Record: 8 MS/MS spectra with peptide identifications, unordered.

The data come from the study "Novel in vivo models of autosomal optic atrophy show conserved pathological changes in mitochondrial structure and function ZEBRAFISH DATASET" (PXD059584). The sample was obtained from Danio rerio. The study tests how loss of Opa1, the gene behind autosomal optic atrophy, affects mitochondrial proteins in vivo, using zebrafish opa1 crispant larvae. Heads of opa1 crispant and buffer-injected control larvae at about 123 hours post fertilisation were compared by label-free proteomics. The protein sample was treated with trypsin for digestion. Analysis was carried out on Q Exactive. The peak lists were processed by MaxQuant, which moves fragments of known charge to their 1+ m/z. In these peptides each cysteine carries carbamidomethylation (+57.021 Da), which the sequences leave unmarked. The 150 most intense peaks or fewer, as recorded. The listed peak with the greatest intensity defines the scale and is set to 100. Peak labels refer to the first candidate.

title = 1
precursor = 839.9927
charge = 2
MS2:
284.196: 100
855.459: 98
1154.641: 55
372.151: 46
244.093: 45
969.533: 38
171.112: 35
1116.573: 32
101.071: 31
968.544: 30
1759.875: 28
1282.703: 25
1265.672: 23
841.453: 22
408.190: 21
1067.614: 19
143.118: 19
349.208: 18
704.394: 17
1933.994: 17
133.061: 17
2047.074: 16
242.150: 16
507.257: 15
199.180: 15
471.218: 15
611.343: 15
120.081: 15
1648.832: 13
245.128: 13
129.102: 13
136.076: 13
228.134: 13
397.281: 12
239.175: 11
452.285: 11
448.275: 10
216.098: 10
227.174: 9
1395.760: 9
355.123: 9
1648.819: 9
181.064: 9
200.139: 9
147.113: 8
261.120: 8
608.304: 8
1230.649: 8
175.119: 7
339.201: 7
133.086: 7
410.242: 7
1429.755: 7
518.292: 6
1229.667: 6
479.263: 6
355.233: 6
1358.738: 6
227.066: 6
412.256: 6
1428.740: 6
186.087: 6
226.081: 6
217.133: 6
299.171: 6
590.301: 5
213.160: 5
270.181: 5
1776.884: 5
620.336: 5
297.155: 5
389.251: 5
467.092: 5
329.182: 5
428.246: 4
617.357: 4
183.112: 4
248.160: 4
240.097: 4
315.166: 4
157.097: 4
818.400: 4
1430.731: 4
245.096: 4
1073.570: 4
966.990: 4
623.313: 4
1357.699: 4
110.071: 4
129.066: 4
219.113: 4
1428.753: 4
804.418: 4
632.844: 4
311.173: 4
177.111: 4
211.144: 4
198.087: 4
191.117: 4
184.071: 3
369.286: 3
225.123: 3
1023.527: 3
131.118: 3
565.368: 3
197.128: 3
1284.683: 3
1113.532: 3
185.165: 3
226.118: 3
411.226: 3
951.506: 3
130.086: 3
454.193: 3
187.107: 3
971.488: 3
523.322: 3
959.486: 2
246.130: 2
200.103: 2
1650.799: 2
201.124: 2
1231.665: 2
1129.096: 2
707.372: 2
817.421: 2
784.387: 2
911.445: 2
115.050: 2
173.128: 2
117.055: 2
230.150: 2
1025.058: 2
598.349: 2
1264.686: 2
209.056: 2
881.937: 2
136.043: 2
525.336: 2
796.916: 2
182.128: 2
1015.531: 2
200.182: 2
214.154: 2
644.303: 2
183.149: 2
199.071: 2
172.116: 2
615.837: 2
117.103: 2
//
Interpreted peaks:
- imm(Q), 101.071
- imm(F), 120.081
- y1-H2O, 129.102
- y1-NH3, 130.086
- imm(Y), 136.076
- a2, 143.118
- y1, 147.113
- b2, 171.112
- b2 isotope, 172.116
- y2-H2O, 230.150
- y2, 248.160
- b3, 284.196
- QSV-H2O internal, 297.155
- IQS-H2O internal, 311.173
- QSV internal, 315.166
- IQS internal, 329.182
- y3, 349.208
- IIQ internal, 355.233
- a4, 369.286
- b4, 397.281
- PFY internal, 408.190
- IQSV internal, 428.246
- y4, 448.275
- PFYV internal, 507.257
- b5, 525.336
- PFYVT internal, 608.304
- y5, 611.343
- y11-H2O++, 632.844
- y7, 855.459
- y8, 968.544
- y9, 1067.614
- y10, 1154.641
- y11-H2O, 1264.686
- y11-NH3, 1265.672
- y11, 1282.703
Candidates, best first:
1) GIIIQSVLPFYVTTK (high, 99%)
Modified residues: none
Bonds covered: 12 of 14
Protein match: Very-long-chain 3-oxoacyl-CoA reductase-B (hsd17b12b, Q6QA33)
Residues: 222-236

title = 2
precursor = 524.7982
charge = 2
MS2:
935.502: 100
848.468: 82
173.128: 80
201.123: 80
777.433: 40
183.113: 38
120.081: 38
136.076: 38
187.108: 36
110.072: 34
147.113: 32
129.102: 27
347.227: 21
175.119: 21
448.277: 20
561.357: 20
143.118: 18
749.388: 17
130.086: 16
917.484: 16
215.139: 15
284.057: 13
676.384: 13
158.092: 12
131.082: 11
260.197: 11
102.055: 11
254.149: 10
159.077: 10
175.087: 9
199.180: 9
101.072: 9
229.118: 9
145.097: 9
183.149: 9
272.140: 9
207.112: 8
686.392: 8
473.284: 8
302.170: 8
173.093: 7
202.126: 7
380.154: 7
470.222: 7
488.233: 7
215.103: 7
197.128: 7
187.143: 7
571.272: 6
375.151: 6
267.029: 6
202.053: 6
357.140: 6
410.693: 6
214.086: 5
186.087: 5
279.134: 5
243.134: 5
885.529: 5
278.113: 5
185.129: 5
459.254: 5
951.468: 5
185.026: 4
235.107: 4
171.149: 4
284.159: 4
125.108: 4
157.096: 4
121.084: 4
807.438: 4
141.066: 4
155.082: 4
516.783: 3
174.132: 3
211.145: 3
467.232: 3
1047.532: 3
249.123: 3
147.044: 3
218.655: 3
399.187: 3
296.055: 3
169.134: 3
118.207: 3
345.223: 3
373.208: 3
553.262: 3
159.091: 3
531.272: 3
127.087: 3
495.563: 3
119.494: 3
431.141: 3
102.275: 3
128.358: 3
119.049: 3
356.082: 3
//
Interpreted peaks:
- y1-H2O, 129.102
- y1-NH3, 130.086
- SA-CO internal, 131.082
- SA-H2O internal, 141.066
- AT-CO internal, 145.097
- y1, 147.113
- AT-H2O internal, 155.082
- SA internal, 159.077
- AT internal, 173.093
- a2, 173.128
- a2 isotope, 174.132
- b2-H2O, 183.113
- IT-CO internal, 187.143
- IT-H2O internal, 197.128
- b2, 201.123
- b2 isotope, 202.126
- IT internal, 215.139
- DI internal, 229.118
- b3-H2O, 254.149
- y2, 260.197
- ITS-H2O internal, 284.159
- ITS internal, 302.170
- y3, 347.227
- b4, 373.208
- SATD internal, 375.151
- y4, 448.277
- y9-H2O++, 459.254
- b5-H2O, 470.222
- b5, 488.233
- y5, 561.357
- y6, 676.384
- y7, 777.433
- y8, 848.468
- y9-H2O, 917.484
- y9, 935.502
Candidates, best first:
1) ISATDITSIK (high, 99%)
Modified residues: none
Bonds covered: 9 of 9
Protein match: Titin isoform X1 (ttn.1, A0AC58GHJ4)
Residues: 1896-1905

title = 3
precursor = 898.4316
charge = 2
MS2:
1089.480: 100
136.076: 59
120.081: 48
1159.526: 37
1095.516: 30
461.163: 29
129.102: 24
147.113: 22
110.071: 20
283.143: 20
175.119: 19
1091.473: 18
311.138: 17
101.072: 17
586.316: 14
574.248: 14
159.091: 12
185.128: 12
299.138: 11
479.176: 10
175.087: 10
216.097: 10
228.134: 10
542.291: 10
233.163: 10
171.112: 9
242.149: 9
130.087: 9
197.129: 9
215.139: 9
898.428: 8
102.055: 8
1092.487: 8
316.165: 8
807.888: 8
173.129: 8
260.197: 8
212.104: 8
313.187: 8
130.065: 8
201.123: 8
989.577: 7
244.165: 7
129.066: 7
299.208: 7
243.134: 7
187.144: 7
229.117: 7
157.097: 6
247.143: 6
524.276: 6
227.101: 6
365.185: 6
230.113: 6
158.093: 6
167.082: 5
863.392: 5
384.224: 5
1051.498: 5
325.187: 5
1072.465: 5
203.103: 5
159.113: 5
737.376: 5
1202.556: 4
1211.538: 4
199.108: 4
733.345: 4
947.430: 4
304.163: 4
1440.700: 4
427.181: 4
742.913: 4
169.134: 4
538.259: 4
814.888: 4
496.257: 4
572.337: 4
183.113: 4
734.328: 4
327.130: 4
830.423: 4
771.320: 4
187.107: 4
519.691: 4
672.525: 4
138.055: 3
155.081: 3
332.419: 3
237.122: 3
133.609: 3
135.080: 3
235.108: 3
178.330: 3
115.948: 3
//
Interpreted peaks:
- imm(E), 102.055
- imm(F), 120.081
- y1-H2O, 129.102
- y1-NH3, 130.087
- imm(Y), 136.076
- y1, 147.113
- LGG internal, 228.134
- y2, 260.197
- a2, 283.143
- b2, 311.138
- PND internal, 327.130
- PEAE internal, 427.181
- b5, 538.259
- y5, 586.316
- y6, 733.345
- y15-H2O++, 807.888
- prec++, 898.428
- y10, 1159.526
Candidates, best first:
1) YFLGGVPEAEM[Oxidation]PNDLK (fairly high, 90%)
Modified residues: oxidation on M11
Bonds covered: 7 of 15
Protein match: Laminin subunit alpha-5 isoform X1 (lama5, A0AC58IIP2)
Residues: 3048-3063

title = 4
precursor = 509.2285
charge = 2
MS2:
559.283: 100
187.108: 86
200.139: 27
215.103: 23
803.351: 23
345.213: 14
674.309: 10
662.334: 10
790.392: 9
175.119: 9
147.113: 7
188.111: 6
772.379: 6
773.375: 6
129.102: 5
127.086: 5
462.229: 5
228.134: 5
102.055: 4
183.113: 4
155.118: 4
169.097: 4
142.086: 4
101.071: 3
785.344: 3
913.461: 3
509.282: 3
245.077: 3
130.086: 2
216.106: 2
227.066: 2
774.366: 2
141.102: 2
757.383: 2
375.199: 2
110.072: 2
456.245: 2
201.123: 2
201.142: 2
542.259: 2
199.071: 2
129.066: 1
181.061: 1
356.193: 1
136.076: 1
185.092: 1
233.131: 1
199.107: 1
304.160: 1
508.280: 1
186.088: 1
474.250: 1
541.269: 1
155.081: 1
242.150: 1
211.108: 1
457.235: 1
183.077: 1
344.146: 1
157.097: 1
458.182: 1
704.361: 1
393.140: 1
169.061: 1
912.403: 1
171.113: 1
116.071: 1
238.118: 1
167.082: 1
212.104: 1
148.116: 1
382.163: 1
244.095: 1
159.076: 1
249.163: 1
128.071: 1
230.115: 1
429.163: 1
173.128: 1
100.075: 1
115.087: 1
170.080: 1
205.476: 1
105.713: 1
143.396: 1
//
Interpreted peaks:
- imm(E), 102.055
- PS-CO internal, 157.097
- SA internal, 159.076
- PS-H2O internal, 167.082
- y1, 175.119
- PS internal, 185.092
- a2, 187.108
- a2 isotope, 188.111
- b2, 215.103
- b2 isotope, 216.106
- ED-H2O internal, 227.066
- ED internal, 245.077
- y2, 304.160
- b3, 344.146
- y3, 375.199
- EDPS internal, 429.163
- y4, 462.229
- y5-H2O, 541.269
- y5-NH3, 542.259
- y5, 559.283
- y6, 674.309
- y7-H2O, 785.344
- y7, 803.351
Candidates, best first:
1) DVEDPSAER (high, 99%)
Modified residues: none
Bonds covered: 7 of 8
Protein match: Vitellogenin 2 (vtg2, Q1MTC4)
Residues: 921-929

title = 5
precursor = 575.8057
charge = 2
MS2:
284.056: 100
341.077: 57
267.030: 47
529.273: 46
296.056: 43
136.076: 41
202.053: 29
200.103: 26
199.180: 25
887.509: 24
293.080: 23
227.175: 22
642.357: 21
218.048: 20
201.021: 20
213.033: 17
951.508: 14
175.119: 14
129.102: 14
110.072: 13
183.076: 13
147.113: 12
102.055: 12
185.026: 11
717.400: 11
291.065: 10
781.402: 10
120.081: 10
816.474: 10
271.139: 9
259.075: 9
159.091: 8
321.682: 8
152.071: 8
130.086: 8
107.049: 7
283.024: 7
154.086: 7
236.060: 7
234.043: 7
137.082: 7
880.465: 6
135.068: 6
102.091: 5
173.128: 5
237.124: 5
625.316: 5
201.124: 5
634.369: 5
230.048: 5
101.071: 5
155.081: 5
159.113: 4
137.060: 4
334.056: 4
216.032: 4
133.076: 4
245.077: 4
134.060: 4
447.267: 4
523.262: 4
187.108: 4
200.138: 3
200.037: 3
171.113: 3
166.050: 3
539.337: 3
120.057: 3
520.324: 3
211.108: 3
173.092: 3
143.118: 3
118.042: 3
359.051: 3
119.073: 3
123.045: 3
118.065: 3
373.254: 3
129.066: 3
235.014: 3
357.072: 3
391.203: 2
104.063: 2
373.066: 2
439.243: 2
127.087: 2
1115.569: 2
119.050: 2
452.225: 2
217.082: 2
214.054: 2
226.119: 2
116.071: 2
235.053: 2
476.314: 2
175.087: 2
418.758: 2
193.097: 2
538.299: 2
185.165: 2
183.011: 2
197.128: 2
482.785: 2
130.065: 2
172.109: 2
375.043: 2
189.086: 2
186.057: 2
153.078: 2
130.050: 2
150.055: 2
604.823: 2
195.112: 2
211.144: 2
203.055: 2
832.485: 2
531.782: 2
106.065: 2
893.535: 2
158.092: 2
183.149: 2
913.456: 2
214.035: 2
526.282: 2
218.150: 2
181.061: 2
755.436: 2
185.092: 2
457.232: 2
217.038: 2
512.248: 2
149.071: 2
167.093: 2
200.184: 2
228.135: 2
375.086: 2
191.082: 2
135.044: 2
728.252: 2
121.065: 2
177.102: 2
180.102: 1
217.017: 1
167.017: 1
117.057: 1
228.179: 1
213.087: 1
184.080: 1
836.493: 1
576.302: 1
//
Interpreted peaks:
- imm(Q), 101.071
- imm(F), 120.081
- y1-NH3, 158.092
- a2, 172.109
- y1, 175.119
- b2-NH3, 183.076
- b2-NH3 isotope, 184.080
- b2, 200.103
- b3, 271.139
- y3, 373.254
- y6++, 391.203
- y4, 520.324
- y5, 634.369
- y6-CH4SO, 717.400
- y6, 781.402
- y7-CH4SO, 816.474
- y7, 880.465
- y8-CH4SO, 887.509
- y8, 951.508
Candidates, best first:
1) AQAVM[Oxidation]NFVVR (fairly high, 90%)
Modified residues: oxidation on M5
Bonds covered: 7 of 9
Protein match: procollagen-lysine 5-dioxygenase (plod3, A3KNH4)
Residues: 638-647

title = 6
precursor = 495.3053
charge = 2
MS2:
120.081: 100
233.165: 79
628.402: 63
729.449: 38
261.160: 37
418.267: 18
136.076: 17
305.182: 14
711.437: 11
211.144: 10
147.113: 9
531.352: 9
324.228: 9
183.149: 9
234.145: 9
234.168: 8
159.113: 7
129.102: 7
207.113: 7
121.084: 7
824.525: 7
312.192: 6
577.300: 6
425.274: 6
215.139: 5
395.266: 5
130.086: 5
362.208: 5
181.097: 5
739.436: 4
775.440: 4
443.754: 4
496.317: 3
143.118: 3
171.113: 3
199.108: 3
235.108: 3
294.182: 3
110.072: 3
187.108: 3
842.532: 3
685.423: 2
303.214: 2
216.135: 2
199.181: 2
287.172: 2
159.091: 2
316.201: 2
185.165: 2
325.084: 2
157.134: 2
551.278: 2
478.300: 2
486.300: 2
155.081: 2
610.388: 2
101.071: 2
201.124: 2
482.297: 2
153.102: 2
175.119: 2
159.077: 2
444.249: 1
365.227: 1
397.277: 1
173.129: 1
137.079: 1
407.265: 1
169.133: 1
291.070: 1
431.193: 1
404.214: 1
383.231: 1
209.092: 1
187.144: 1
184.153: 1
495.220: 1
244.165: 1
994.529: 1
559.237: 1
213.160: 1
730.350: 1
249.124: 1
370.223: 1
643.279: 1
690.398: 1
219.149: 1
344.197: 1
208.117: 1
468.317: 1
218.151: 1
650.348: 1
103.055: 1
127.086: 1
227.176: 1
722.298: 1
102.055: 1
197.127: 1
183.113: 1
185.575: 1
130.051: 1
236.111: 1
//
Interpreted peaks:
- imm(F), 120.081
- imm(F) isotope, 121.084
- y1-H2O, 129.102
- y1-NH3, 130.086
- y1, 147.113
- AS internal, 159.077
- TP-CO internal, 171.113
- TP-H2O internal, 181.097
- PI-CO internal, 183.149
- PI-CO internal isotope, 184.153
- LT-CO internal, 187.144
- LT-H2O internal, 197.127
- TP internal, 199.108
- IL-CO internal, 199.181
- y4-NH3++, 201.124
- PI internal, 211.144
- LT internal, 215.139
- y2-H2O, 216.135
- IL internal, 227.176
- a2, 233.165
- y2, 234.145
- a2 isotope, 234.168
- b2, 261.160
- y3-H2O, 287.172
- LTP-H2O internal, 294.182
- y3, 305.182
- LTP internal, 312.192
- PIL internal, 324.228
- b3-H2O, 344.197
- b3, 362.208
- y7++, 365.227
- PILA internal, 395.266
- y4, 418.267
- LTPI internal, 425.274
- PILAS internal, 482.297
- prec-H2O++, 486.300
- y5, 531.352
- y6-H2O, 610.388
- y6, 628.402
- b6, 685.423
- y7-H2O, 711.437
- y7, 729.449
- y8-H2O, 824.525
- y8, 842.532
Candidates, best first:
1) FLTPILASK (high, 99%)
Modified residues: none
Bonds covered: 8 of 8
Protein match: Ammonium transporter Rh type A (rhag, Q7T067)
Residues: 320-328

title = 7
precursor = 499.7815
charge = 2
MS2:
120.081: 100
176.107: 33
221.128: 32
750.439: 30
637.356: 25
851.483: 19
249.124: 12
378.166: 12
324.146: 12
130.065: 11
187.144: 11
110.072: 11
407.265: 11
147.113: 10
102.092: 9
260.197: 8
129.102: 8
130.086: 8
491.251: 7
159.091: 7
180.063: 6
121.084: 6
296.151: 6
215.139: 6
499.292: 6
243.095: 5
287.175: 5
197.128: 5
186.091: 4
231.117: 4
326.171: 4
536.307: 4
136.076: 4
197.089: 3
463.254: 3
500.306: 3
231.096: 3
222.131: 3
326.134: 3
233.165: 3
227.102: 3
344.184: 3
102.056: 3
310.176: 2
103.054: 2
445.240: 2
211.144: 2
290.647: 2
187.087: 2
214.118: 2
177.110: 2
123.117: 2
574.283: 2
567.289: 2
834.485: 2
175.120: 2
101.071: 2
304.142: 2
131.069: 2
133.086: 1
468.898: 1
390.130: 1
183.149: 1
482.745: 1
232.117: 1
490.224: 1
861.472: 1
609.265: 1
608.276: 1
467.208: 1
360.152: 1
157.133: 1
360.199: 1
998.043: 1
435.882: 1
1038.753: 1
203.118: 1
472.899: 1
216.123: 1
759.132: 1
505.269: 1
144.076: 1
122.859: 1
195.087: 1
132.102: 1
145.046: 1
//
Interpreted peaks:
- imm(E), 102.056
- imm(F), 120.081
- imm(F) isotope, 121.084
- y1-H2O, 129.102
- y1-NH3, 130.086
- y1, 147.113
- TI-CO internal, 187.144
- TI-H2O internal, 197.128
- TI internal, 215.139
- a2, 221.128
- a2 isotope, 222.131
- TE internal, 231.096
- b2, 249.124
- y2, 260.197
- y5-H2O++, 310.176
- ITE-H2O internal, 326.171
- ITE internal, 344.184
- TEF-H2O internal, 360.152
- TEF internal, 378.166
- y3, 407.265
- b4-H2O, 445.240
- b4, 463.254
- ITEF internal, 491.251
- y4, 536.307
- b5-H2O, 574.283
- y5, 637.356
- y6, 750.439
- y7, 851.483
Candidates, best first:
1) FTITEFLK (high, 99%)
Modified residues: none
Bonds covered: 7 of 7
Protein match: Pre-rRNA 2'-O-ribose RNA methyltransferase FTSJ3 isoform X1 (ftsj3, A0AC58IDS8)
Residues: 252-259

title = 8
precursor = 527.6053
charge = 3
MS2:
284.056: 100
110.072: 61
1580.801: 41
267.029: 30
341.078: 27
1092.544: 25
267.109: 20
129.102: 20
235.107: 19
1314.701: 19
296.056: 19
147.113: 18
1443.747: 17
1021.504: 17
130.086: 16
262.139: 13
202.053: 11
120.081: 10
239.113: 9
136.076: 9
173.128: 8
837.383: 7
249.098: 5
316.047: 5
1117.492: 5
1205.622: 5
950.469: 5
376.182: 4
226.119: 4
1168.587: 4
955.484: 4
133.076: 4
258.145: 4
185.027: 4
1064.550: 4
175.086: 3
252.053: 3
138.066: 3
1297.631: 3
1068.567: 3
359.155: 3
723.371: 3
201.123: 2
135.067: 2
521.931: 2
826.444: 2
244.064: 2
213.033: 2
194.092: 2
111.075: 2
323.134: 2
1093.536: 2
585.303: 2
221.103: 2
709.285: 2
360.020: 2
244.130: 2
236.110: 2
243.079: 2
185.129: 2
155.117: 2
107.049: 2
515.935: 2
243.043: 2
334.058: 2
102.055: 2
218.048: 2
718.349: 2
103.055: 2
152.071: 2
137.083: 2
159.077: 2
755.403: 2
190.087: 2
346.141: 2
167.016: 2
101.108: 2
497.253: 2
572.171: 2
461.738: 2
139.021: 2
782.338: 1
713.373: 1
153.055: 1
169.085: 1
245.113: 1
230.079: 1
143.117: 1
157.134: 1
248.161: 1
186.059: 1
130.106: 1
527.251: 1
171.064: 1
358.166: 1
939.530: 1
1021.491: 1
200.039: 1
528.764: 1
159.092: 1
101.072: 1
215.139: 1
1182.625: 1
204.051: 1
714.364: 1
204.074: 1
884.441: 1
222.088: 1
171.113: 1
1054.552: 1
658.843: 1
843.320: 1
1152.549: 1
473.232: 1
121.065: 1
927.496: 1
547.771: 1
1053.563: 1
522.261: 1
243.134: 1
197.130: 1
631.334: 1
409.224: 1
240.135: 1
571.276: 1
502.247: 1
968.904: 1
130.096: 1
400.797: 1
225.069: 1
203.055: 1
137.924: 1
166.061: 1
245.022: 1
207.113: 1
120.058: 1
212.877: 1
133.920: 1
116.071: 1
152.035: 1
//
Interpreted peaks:
- imm(K), 101.108
- imm(E), 102.055
- imm(H), 110.072
- imm(H) isotope, 111.075
- y1-H2O, 129.102
- y1-NH3, 130.086
- y1-H2O isotope, 130.106
- y1, 147.113
- a2, 239.113
- y2-H2O, 244.130
- y2-NH3, 245.113
- b2-H2O, 249.098
- y2, 262.139
- b2, 267.109
- y3-NH3, 359.155
- y3, 376.182
- b9-H2O++, 502.247
- prec-NH3+++, 521.931
- prec-NH3+++ isotope, 522.261
- y13-H2O++, 713.373
- b7, 837.383
- b8, 950.469
- b9, 1021.504
- a10, 1064.550
- b10, 1092.544
- b11, 1205.622
- y12, 1314.701
- y13, 1443.747
- prec, 1580.801
Candidates, best first:
1) HEGLERDLAALNDK (high, 99%)
Modified residues: none
Bonds covered: 9 of 13
Protein match: Spectrin alpha chain, non-erythrocytic 1 (sptan1, A0A8M9PQF2)
Residues: 297-310